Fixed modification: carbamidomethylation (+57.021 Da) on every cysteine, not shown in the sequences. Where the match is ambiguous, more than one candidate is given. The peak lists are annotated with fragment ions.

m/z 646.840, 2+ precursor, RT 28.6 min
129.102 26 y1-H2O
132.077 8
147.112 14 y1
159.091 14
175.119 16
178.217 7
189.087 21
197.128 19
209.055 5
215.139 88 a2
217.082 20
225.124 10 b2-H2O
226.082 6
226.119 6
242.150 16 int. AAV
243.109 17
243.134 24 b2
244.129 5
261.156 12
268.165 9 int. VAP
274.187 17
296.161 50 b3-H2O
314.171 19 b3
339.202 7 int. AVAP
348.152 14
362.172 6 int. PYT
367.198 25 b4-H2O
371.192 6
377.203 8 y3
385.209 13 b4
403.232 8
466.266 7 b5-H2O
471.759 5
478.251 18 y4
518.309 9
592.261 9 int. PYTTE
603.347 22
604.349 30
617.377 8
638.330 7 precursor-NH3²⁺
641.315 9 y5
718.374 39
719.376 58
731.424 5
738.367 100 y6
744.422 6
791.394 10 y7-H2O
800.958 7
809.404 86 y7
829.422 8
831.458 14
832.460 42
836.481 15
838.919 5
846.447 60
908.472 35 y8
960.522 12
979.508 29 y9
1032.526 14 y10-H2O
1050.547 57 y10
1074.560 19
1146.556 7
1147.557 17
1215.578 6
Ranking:
  EIAAVAPYTTEK | secure, 99%
Modifications: none | Elemental formula: C58H93N13O20 | Calculated monoisotopic mass: 1291.6660 Da | Intensity explained: 54% | Cleavages seen: 9 of 11 | Protein: PKD domain containing protein (Fjoh_0604, A5FMD4) | Order taken from the database: E1-I2, T10-E11
Likely co-fragmented peptide: SENQIDSLEVR, charge 2, m/z 645.32; its peaks: 175.119 y1 | 217.082 b2 | 274.187 y2 | 403.232 y3 | 603.347 y5 | 718.374 y6 | 831.458 y7

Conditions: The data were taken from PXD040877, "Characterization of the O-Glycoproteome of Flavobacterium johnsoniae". The biological material was derived from Flavobacterium johnsoniae UW101. Recorded for this sample: strain: UW101; extract: SDS-PAGE gel bands, trypsin digest. Protein digestion was performed with trypsin. Instrument used: Orbitrap Fusion Lumos.